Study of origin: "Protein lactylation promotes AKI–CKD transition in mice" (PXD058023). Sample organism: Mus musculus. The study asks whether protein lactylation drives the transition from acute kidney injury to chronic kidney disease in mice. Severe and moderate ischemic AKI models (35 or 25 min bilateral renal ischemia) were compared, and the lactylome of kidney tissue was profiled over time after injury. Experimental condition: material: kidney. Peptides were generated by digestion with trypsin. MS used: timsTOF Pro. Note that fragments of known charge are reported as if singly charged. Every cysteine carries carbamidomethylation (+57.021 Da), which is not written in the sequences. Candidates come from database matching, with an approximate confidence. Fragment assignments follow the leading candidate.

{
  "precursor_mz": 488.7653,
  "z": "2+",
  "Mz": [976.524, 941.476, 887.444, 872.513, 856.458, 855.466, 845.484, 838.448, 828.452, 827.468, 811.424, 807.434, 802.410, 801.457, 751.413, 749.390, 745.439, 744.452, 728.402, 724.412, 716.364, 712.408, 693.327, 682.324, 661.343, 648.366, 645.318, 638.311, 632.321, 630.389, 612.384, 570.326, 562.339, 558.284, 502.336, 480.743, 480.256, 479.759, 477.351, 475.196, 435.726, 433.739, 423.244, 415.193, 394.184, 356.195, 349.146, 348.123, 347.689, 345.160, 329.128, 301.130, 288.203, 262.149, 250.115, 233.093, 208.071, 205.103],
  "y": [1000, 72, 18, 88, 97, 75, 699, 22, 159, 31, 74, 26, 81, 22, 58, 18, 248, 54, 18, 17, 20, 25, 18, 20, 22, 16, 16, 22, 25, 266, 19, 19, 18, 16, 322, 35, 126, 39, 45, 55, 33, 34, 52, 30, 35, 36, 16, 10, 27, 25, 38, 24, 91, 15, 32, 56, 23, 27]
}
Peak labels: 288.203 (y2), 502.336 (y3), 630.389 (y4), 845.484 (y6), 423.244 (y6²⁺), 233.093 (b2), 475.196 (b4), 802.410 (b6), 612.384 (y4-H2O), 827.468 (y6-H2O), 828.452 (y6-NH3), 329.128 (b3-H2O), 205.103 (a2), 479.759 (prec-H2O²⁺), 480.256 (prec-NH3²⁺), 976.524 (prec), 558.284 (internal TNQK[+86.0368]), 570.326 (internal NQK[+86.0368]I)
Proposed peptides:
1. MTNQK[+86.0368]IR 90%
Mods: hydroxyisobutyrylation on K5
Monoisotopic mass: 975.5172 Da
Precursor mass error: -1.1 ppm
Explained intensity: 67%
Bond coverage: 6 of 6
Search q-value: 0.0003
Protein: Renin receptor (Atp6ap2, Q9CYN9)
Species: Mus musculus
Order not fixed by the main ion series: none